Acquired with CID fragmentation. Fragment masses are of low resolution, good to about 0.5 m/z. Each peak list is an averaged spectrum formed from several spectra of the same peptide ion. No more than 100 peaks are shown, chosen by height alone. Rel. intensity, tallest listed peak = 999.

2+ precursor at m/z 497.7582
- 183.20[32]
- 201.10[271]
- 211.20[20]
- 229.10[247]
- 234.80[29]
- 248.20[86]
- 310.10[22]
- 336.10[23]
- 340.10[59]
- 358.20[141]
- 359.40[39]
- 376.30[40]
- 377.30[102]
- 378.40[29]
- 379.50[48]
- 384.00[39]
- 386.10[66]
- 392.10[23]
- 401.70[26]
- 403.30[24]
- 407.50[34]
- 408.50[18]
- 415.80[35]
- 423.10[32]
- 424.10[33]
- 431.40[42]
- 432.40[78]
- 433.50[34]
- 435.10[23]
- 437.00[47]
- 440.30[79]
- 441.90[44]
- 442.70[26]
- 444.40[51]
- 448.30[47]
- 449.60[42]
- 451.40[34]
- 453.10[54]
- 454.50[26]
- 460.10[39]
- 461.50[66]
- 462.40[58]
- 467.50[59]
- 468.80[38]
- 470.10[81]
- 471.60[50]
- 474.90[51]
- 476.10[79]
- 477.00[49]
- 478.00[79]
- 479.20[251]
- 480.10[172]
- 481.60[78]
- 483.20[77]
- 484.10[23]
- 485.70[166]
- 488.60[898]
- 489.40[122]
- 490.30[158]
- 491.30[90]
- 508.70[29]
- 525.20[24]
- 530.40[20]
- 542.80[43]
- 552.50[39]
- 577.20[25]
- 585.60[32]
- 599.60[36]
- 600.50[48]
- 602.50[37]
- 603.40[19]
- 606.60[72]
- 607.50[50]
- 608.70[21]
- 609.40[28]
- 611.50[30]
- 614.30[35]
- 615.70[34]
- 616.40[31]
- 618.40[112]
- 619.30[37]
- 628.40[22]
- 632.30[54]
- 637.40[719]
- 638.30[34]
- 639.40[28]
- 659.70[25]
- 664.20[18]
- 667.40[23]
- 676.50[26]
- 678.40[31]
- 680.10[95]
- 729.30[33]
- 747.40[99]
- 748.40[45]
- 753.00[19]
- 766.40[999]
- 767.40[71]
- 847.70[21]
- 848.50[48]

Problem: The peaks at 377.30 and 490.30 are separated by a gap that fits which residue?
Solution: Gap: 113.00 | Match: leucine or isoleucine (L/I) | Residue mass: 113.08

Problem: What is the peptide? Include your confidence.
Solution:
1) DLEFLETK (99%)

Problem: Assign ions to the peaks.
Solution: 201.10 a2, 211.20 b2-H2O, 229.10 b2, 248.20 y2, 358.20 b3, 359.40 b3 13C, 377.30 y3, 378.40 y3 13C, 488.60 precursor-H2O(2+), 490.30 y4, 618.40 b5, 637.40 y5, 638.30 y5 13C, 747.40 b6, 766.40 y6, 767.40 y6 13C, 848.50 b7

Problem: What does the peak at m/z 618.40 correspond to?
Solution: m/z 618.40 represents b5, namely the first 5 residues (DLEFL), charge 1+.

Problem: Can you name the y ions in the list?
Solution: y2, y3, y4, y5 and y6.